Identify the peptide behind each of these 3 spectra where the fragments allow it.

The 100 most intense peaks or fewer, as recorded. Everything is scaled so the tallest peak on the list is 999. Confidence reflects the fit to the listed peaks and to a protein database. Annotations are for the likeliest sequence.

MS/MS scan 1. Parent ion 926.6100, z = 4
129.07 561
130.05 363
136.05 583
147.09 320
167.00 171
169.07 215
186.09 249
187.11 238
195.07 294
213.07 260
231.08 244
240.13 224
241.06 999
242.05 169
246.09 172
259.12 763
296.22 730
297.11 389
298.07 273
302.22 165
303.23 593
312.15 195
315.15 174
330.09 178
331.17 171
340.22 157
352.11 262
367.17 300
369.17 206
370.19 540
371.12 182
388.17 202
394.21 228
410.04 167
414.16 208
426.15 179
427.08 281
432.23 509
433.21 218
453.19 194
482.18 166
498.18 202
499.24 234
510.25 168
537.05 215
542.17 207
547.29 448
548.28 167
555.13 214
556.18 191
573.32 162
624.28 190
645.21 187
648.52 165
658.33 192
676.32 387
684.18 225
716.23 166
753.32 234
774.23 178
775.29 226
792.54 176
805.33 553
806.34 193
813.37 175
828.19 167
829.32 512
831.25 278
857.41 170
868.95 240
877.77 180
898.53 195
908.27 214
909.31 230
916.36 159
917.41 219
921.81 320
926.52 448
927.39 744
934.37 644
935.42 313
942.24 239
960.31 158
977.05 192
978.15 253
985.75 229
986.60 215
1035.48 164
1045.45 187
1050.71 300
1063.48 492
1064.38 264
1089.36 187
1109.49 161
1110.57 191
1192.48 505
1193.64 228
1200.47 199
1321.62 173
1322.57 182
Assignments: 147.09 [y1] | 246.09 [y2] | 303.23 [y3] | 432.23 [y4] | 547.29 [y5] | 676.32 [y6] | 805.33 [y7] | 934.37 [y8] | 1063.48 [y9] | 1192.48 [y10] | 1321.62 [y11] | 426.15 [b7^2] | 1109.49 [b9] | 129.07 [y1-H2O] | 658.33 [y6-H2O] | 916.36 [y8-H2O] | 917.41 [y8-NH3] | 1045.45 [y9-H2O] | 167.00 [b2-H3PO4] | 296.22 [b3-H3PO4] | 367.17 [b4-H3PO4] | 624.28 [b6-H3PO4] | 753.32 [b7-H3PO4] | 792.54 [b14-H3PO4^2] | 1050.71 [b18-H3PO4^2] | 548.28 [y5 M+1] | 806.34 [y7 M+1] | 935.42 [y8 M+1] | 1064.38 [y9 M+1] | 1193.64 [y10 M+1]
Candidate sequences:
- S[Phospho]PEAKEEEEEGEKEEEEEGQEEEEEEDEGVK (99%)
Modifications: phosphorylation on S1; Bonds covered: 13 of 30; Neutral mass: 3702.411 Da; Order not fixed by the main ion series: S1-E7, E10-Q20

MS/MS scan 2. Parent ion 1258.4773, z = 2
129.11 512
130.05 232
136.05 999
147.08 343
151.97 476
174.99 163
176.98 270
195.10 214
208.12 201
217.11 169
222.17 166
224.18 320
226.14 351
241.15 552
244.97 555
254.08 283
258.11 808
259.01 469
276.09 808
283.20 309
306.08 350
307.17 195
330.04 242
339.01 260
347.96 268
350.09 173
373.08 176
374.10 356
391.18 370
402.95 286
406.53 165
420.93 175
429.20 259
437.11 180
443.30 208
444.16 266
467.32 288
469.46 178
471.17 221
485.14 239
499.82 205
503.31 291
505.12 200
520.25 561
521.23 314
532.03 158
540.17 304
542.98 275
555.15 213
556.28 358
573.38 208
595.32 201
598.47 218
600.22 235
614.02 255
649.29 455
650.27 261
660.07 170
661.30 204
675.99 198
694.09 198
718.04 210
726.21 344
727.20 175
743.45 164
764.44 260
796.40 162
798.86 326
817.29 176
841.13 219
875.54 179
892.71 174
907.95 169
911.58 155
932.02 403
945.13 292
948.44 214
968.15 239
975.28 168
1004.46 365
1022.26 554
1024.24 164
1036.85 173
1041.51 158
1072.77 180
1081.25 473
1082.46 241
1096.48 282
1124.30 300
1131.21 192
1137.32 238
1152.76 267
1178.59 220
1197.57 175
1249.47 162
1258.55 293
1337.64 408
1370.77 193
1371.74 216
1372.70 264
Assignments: 147.08 [y1] | 276.09 [y2] | 391.18 [y3] | 520.25 [y4] | 649.29 [y5] | 764.44 [y6] | 1022.26 [y8] | 1137.32 [y9] | 1337.64 [y11] | 932.02 [y16^2] | 339.01 [b3] | 129.11 [y1-H2O] | 241.15 [b3-H3PO4] | 556.28 [b6-H3PO4]
Candidate sequences:
- NGS[Phospho]LDSPGKQDAEDEEDEEDEK (60%)
- NGSLDS[Phospho]PGKQDAEDEEDEEDEK (35%)
Neutral mass: 2514.940 Da

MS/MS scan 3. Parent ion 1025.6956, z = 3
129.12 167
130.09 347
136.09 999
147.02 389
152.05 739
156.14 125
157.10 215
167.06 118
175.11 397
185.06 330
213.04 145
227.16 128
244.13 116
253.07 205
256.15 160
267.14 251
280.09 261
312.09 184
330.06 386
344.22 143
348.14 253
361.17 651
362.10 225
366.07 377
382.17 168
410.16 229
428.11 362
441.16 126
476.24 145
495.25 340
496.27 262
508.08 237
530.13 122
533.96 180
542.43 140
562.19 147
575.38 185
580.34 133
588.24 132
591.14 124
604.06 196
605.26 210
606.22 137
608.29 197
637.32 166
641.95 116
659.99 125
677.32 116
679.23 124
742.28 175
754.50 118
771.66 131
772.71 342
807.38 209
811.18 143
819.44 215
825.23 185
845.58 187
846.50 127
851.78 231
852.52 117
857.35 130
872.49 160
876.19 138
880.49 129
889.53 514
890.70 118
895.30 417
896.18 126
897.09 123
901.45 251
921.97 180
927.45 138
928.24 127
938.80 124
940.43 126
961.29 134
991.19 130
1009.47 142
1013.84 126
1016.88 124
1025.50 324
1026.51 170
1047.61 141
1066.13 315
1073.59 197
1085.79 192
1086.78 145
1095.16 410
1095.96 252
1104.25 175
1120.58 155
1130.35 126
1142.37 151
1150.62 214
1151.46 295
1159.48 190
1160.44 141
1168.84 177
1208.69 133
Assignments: 175.11 [y1] | 361.17 [y3] | 476.24 [y4] | 605.26 [y5] | 742.28 [y6] | 366.07 [b3] | 495.25 [b4] | 608.29 [b5] | 1159.48 [b9] | 157.10 [y1-H2O] | 588.24 [y5-NH3] | 940.43 [y8-H3PO4] | 348.14 [b3-H2O] | 677.32 [b6-H3PO4] | 580.34 [b9^2 or a5] | 362.10 [y3 M+1] | 1160.44 [b9 M+1]
Candidate sequences:
- LDHELS[Phospho]LDRES[Phospho]EAGTGS[Phospho]S[Phospho]EHEDGER (55%)
- LDHELS[Phospho]LDRES[Phospho]EAGT[Phospho]GSS[Phospho]EHEDGER (25%)
- LDHELS[Phospho]LDRES[Phospho]EAGT[Phospho]GS[Phospho]SEHEDGER (10%)
- LDHELS[Phospho]LDRESEAGT[Phospho]GS[Phospho]S[Phospho]EHEDGER (5%)
Neutral mass: 3074.065 Da

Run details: Sample source (organism): Mus musculus. Source instrument: Orbitrap Fusion Lumos. Fragments were measured at unit resolution, so match them within 0.5 m/z.